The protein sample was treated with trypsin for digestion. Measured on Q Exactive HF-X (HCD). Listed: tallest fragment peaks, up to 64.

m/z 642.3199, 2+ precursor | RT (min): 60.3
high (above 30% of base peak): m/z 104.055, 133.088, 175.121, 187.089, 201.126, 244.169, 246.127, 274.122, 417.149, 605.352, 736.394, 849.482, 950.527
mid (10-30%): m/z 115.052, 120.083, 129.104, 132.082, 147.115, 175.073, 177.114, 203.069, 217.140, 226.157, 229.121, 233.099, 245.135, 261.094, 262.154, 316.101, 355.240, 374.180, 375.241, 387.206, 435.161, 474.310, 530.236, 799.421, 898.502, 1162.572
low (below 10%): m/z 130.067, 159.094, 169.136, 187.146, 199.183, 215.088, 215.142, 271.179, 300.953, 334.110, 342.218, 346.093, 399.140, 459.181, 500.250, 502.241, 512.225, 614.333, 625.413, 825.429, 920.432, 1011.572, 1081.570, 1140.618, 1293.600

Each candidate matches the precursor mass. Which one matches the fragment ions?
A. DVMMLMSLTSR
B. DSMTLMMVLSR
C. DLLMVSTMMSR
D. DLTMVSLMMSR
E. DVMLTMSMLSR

The peptide is DSMTLMMVLSR (B). Matched b and y ions by option: 2 for A, 12 for B, 3 for C, 3 for D and 3 for E.

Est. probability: 0.99
Labelled peaks: y1 at 175.12 | y2 at 262.15 | y3 at 375.24 | y4 at 474.31 | y5 at 605.35 | y6 at 736.39 | y7 at 849.48 | y8 at 950.53 | y9 at 1081.57 | b2 at 203.07 | b3 at 334.11 | b4 at 435.16 | b3-H2O at 316.10 | b4-H2O at 417.15 | b5-H2O at 530.24 | a2 at 175.07 | int TL-CO at 187.15 | int LS at 201.13 | int MT-H2O at 215.09 | int TL at 215.14 | int LM-CO at 217.14 | int MT at 233.10 | int LM at 245.14 | Imm-M at 104.06